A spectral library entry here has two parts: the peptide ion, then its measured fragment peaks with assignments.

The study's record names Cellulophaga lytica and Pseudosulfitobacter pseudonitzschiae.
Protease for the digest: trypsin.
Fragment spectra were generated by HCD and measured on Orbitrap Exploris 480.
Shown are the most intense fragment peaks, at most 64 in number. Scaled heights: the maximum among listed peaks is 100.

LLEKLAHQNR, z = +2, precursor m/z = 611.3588
107.285	3	?
110.071	7	H immonium
120.081	3	?
129.102	55	?
136.076	3	?
147.112	7	?
169.134	13	?
173.128	5	?
187.144	18	?
191.118	3	?
197.129	12	?
199.181	6	a2
215.139	4	?
222.124	6	?
227.176	7	b2
240.134	47	?
244.166	24	?
258.144	5	?
294.182	4	?
296.196	5	?
341.219	13	?
355.070	3	?
356.071	4	?
425.240	4	y7-NH3^2
433.751	8	y7^2
439.233	3	?
460.262	10	?
470.262	16	?
483.269	53	?
496.278	8	?
498.274	10	y8^2
541.298	13	?
547.314	4	?
554.276	8	y4
554.814	6	y9^2
567.294	5	?
568.291	4	?
593.312	7	?
597.398	4	b5
602.351	6	prec-H2O^2
602.839	18	prec-NH3^2
615.310	13	?
625.317	17	y5
654.404	3	?
667.362	3	?
670.343	16	?
722.374	6	?
738.402	17	y6
769.410	39	?
782.466	6	?
791.390	5	?
846.493	3	?
866.501	6	y7
868.478	13	?
880.465	4	?
892.418	3	?
919.518	3	?
928.423	4	?
961.483	5	?
965.531	100	?
979.514	3	?
995.544	10	y8
1003.499	4	?
1007.444	10	?
Reliability: confident, 99%

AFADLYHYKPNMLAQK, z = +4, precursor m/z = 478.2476
101.071	3	Q immonium
110.071	9	H immonium
120.081	100	F immonium
129.102	26	y1-H2O
130.086	8	y1-NH3
136.076	8	Y immonium
141.066	3	?
147.113	10	y1
157.098	4	?
169.134	3	?
185.165	4	?
187.072	5	int. AD
191.118	52	a2
201.124	4	?
213.160	3	?
219.113	13	b2
233.166	4	?
240.135	3	?
244.165	4	?
258.146	3	y2-NH3
273.135	3	int. YH-CO
275.172	3	y2
300.156	6	int. ADL
301.128	9	int. YH
334.140	7	int. FAD
346.208	6	y3
401.218	5	y7^2
409.220	7	?
410.552	7	y10^3
448.937	9	?
459.292	5	y4
464.907	5	y11^3
465.245	5	y11^3 13C
472.278	4	?
502.604	9	y12^3
531.290	3	?
540.942	7	y13^3
546.800	5	y9^2
558.952	3	?
559.285	4	?
564.626	34	y14^3
567.832	3	?
590.334	3	y5
600.271	4	?
606.814	4	y10-NH3^2
613.982	5	?
615.321	22	y10^2
624.374	3	?
630.357	4	?
648.312	5	?
659.835	3	?
696.858	11	y11^2
704.370	4	y6
727.395	6	?
729.344	3	?
743.434	5	?
753.402	6	y12^2
759.447	5	?
763.341	4	?
801.430	19	y7
810.914	13	y13^2
846.435	8	y14^2
929.520	6	y8
1092.584	7	y9
Reliability: confident, 99%

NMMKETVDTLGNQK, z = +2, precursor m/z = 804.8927
101.071	7	Q immonium
104.053	27	M immonium
129.102	60	y1-H2O
147.113	16	y1
170.092	31	?
175.119	9	?
218.096	56	a2
229.064	7	b2-NH3
246.091	91	b2
258.144	16	y2-NH3
260.143	31	int. MK
275.171	13	y2
355.159	8	?
377.132	58	b3
389.211	12	y3
400.232	10	?
429.212	9	y4-NH3
446.236	46	y4
559.321	15	y5
604.323	22	?
610.375	11	?
616.256	9	b5-H2O
616.828	33	y11^2
617.345	21	?
634.267	30	b5
642.822	7	?
643.326	7	?
660.369	45	y6
682.349	36	y12^2
691.848	9	?
692.349	16	?
711.418	9	?
719.357	9	?
735.317	12	b6
741.376	7	?
747.868	10	y13^2
748.373	11	y13^2 13C
752.861	10	?
772.048	9	?
772.378	8	?
775.395	48	y7
787.399	16	?
787.870	13	?
788.386	10	?
795.888	18	prec-H2O^2
796.381	58	prec-NH3^2
799.397	13	?
816.402	51	?
834.384	9	b7
874.463	31	y8
896.539	15	?
930.448	23	?
949.413	15	b8
958.477	8	y9-NH3
975.512	73	y9
1030.515	9	?
1032.480	8	?
1043.598	10	?
1086.543	20	y10-H2O
1087.532	16	y10-NH3
1104.554	100	y10
1215.634	9	y11-NH3
1232.650	60	y11
1363.691	27	y12
Reliability: confident, 99%

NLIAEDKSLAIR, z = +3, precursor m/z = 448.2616
120.081	19	?
129.102	29	?
132.081	7	?
136.076	14	?
141.103	5	?
147.113	8	?
155.118	11	?
157.134	11	int. IA-CO
173.093	6	int. AE-CO
175.119	18	y1
183.113	20	int. SL-H2O
183.148	7	?
185.129	12	int. IA
187.087	6	?
199.181	6	?
200.139	71	a2
201.088	6	int. AE
201.124	13	int. SL
211.144	6	?
216.113	10	?
226.119	6	?
228.135	19	b2
244.105	14	?
244.132	5	?
279.171	7	?
288.204	11	y2
307.167	5	?
341.219	5	b3
344.232	6	y6^2
359.240	18	y3
376.221	6	?
401.743	18	y7^2
410.245	5	y11^3
417.246	5	?
436.910	9	?
457.259	25	y8-H2O^2
466.265	16	y8^2
472.325	16	y4
492.779	6	?
501.783	100	y9^2
518.294	9	?
519.298	11	?
539.282	16	?
558.325	51	y10^2
559.356	50	y5
569.304	6	?
572.340	7	?
586.305	5	?
597.299	4	?
614.784	5	?
614.871	6	y11^2
619.860	5	?
620.364	5	?
652.367	24	?
665.362	6	?
666.364	19	?
668.348	7	?
687.454	15	y6
754.387	6	?
782.380	23	?
802.480	25	y7
931.522	17	y8
1002.562	10	y9
1012.540	7	?
Reliability: confident, 99%

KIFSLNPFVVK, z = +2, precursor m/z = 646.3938
101.108	7	a1
102.055	7	?
104.053	6	?
120.081	46	F immonium
129.102	100	y1-H2O
130.087	7	y1-NH3
136.076	24	?
147.113	17	y1
166.086	27	?
175.120	11	?
184.072	19	?
187.071	11	?
195.040	9	?
197.165	15	?
201.100	8	?
212.067	26	?
224.176	5	b2-H2O
225.161	5	b2-NH3
229.093	70	?
231.150	6	?
234.124	6	?
242.186	9	b2
246.182	16	y2
260.197	6	?
274.125	7	?
274.188	61	?
277.119	13	?
331.137	7	?
344.198	7	int. PFV
359.133	15	?
376.161	31	?
387.203	7	?
389.208	8	?
418.172	8	?
428.155	14	?
429.148	6	?
445.182	12	?
446.169	14	?
463.190	8	?
488.284	7	?
532.289	5	?
558.268	6	?
585.305	5	?
589.372	27	b5
602.326	40	?
629.304	5	?
686.391	6	b6-NH3
703.414	28	b6
715.411	82	?
777.370	12	?
805.425	5	?
816.502	9	y7
828.495	42	?
903.530	26	y8
904.521	9	?
915.528	98	?
947.543	11	b8
997.448	6	?
1046.603	15	b9
1050.599	86	y9
1062.596	44	?
1126.505	6	?
1145.671	6	b10
1163.680	22	y10
Reliability: confident, 99%